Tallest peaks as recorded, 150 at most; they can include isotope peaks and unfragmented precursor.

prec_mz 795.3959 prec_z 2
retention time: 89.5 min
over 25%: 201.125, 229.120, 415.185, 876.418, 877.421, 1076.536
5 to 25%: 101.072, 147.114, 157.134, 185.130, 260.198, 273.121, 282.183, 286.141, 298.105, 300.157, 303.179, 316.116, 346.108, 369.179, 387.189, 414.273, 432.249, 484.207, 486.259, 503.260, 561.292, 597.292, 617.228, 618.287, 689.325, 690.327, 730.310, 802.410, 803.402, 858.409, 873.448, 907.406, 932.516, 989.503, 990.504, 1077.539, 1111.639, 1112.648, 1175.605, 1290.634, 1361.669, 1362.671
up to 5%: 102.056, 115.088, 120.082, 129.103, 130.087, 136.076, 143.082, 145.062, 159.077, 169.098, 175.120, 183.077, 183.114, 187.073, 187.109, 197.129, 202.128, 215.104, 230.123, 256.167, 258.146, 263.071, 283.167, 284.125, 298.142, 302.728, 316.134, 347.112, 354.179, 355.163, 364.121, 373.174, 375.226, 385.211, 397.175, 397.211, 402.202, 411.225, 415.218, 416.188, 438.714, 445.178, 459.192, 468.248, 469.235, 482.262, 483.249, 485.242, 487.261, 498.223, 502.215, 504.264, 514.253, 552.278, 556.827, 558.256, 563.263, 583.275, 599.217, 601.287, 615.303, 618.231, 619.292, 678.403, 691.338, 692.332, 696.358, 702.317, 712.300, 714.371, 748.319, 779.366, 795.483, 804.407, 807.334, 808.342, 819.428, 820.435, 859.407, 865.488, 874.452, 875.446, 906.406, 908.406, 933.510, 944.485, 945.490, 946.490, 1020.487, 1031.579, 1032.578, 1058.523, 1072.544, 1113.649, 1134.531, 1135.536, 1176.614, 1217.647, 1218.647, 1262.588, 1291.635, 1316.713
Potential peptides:
- VEADVSLPSMQ[+0.9840]GDLK	99%
PTMs: deamidation on Q11; Molecular formula: C67H112N16O26S; Precursor mass error: +7.4 ppm; Explained intensity: 64%; From protein: Protein AHNAK2 (AHNAK2, Q8IVF2); Residues the ladder does not order: V1-E2
Peak assignments: 147.114 -> y1 +K; 260.198 -> y2 +L; 375.226 -> y3 +D; 432.249 -> y4 +G; 561.292 -> y5 +Q[+0.9840]; 692.332 -> y6 +M; 779.366 -> y7 +S; 876.418 -> y8 +P; 438.714 -> y8++; 989.503 -> y9 +L; 1076.536 -> y10 +S; 1175.605 -> y11 +V; 1290.634 -> y12 +D; 1361.669 -> y13 +A; 229.120 -> b2 +VE; 300.157 -> b3 +A; 415.185 -> b4 +D; 514.253 -> b5 +V; 601.287 -> b6 +S; 714.371 -> b7 +L; 129.103 -> y1-H2O; 130.087 -> y1-NH3; 415.218 -> y4-NH3; 858.409 -> y8-H2O; 1058.523 -> y10-H2O; 397.175 -> b4-H2O; 583.275 -> b6-H2O; 696.358 -> b7-H2O; 201.125 -> a2; 387.189 -> a4; 486.259 -> a5; 159.077 -> AD-CO internal; 169.098 -> VS-H2O internal; 187.073 -> AD internal; 187.109 -> VS internal; 215.104 -> DV internal; 286.141 -> ADV internal; 298.105 -> EAD-H2O internal; 316.116 -> EAD internal; 316.134 -> PSM internal; 373.174 -> ADVS internal; 385.211 -> SLPS internal; 445.178 -> PSMQ[+0.9840] internal; 617.228 -> PSMQ[+0.9840]GD internal; 102.056 -> E immonium; 202.128 -> a2 isotope; 230.123 -> b2 isotope; 416.188 -> b4 isotope; 487.261 -> a5 isotope; 618.231 -> PSMQ[+0.9840]GD internal isotope; 859.407 -> y8-H2O isotope; 877.421 -> y8 isotope; 990.504 -> y9 isotope; 1077.539 -> y10 isotope; 1176.614 -> y11 isotope; 1291.635 -> y12 isotope; 1362.671 -> y13 isotope

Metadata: The biological material was derived from Homo sapiens. Experimental condition: material: saliva; clinical group: healthy; fraction: 3. The digesting enzyme was trypsin. Fragmentation = HCD.